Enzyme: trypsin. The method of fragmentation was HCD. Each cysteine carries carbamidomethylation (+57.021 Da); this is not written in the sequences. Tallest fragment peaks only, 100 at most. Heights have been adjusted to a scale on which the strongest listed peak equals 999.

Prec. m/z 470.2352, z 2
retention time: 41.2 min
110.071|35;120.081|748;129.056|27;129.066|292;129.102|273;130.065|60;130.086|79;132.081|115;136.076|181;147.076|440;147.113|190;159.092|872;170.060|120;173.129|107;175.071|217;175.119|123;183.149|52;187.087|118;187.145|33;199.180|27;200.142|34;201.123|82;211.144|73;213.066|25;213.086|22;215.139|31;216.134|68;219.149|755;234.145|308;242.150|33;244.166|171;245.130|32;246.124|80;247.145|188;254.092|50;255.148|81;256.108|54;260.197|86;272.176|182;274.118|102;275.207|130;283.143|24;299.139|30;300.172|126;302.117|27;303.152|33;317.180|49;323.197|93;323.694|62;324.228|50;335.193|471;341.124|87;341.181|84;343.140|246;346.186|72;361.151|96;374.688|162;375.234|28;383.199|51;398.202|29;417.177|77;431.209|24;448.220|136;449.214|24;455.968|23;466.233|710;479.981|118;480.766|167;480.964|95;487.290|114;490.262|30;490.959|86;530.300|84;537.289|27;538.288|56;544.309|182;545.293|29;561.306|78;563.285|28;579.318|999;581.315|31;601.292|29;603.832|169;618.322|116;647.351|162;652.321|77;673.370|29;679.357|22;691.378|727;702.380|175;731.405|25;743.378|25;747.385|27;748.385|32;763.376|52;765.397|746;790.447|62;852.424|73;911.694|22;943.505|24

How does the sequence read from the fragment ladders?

The neutral mass of the precursor (m/z 470.2352, 2+) is 938.456 Da.

y ladder (C-terminus first), start = water + proton (19.018):
y1 147.113: +128.095 = K
y2 234.145: +87.032 = S
y3 335.193: +101.048 = T
y4 466.233: +131.040 = M
y5 579.318: +113.085 = L/I
y6 765.397: +186.079 = W
y7 852.424: +87.027 = S
Between the last y ion and the whole peptide (MH+): 87.04 = S

In the b series, reading runs from the N-terminus and begins at a proton (1.007):
b2 175.071: +174.064 = maybe S + S
b3 361.151: +186.080 = W

The peptide SSWLMTSK is the match, with a theoretical mass of 938.453 Da. The steps do not tell L from I, so the letters chosen there are not shown by the ladders.

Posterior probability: 99%
Peak annotations: 129.10: y1-H2O; 130.09: y1-NH3; 147.08: a2; 147.11: y1; 159.09: immonium W; 175.07: b2; 216.13: y2-H2O; 234.15: y2; 245.13: internal LM; 246.12: internal SW-CO; 256.11: internal SW-H2O; 272.18: internal WL-CO; 274.12: internal SW; 300.17: internal WL; 317.18: y3-H2O; 335.19: y3; 343.14: b3-H2O; 361.15: b3; 374.69: y6-NH3²⁺; 383.20: y6²⁺; 431.21: internal WLM; 448.22: y4-H2O; 466.23: y4; 561.31: y5-H2O; 579.32: y5; 747.39: y6-H2O; 765.40: y6; 852.42: y7